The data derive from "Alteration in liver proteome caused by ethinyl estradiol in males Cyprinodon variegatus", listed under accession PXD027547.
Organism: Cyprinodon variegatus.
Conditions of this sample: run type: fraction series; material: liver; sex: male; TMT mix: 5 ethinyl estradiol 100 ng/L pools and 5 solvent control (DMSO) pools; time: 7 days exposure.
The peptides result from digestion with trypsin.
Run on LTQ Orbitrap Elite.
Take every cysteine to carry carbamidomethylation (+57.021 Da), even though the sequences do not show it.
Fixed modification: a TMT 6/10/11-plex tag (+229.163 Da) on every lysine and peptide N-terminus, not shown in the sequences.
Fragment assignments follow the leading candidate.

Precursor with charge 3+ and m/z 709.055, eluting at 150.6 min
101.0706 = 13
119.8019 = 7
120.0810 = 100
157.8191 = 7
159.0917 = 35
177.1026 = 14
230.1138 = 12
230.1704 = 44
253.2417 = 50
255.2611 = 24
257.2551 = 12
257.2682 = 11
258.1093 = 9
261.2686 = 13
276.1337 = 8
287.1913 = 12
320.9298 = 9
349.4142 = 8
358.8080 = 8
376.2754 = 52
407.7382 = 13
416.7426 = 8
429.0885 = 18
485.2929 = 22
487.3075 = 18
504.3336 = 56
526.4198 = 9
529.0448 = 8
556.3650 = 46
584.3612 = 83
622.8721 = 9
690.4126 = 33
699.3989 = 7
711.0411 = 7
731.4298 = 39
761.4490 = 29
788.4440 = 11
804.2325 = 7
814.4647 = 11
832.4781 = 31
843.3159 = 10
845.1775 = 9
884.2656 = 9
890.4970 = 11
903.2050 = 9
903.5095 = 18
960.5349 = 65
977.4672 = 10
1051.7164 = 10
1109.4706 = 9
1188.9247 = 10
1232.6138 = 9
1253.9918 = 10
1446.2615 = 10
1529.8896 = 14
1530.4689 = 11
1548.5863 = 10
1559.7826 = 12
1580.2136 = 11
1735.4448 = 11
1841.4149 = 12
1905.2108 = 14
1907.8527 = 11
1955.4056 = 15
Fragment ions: 101.0706: imm(Q) | 120.0810: imm(F) | 159.0917: imm(W) | 230.1138: internal TAG | 230.1704: cleaved tag | 258.1093: internal QE | 276.1337: internal FQ | 287.1913: b1 | 376.2754: y1 | 485.2929: b3 | 487.3075: y2-NH3 | 504.3336: y2 | 556.3650: a4 | 584.3612: b4 | 690.4126: y3 | 731.4298: b5 | 761.4490: y4 | 814.4647: b6-H2O | 832.4781: b6 | 890.4970: y5 | 903.5095: b7 | 960.5349: b8
Sequence: GPTVFTAGFQEAWQK
Reliability: high
Other possibilities: none
Mods: only the fixed ones | Calculated mass: 2124.1410 Da | Explained intensity: 61% | From protein: Hemoglobin subunit epsilon 1 (A0A3Q2D152) | Location: 120-134 | Organism: Cyprinodon variegatus | Observed mass: 2124.143 Da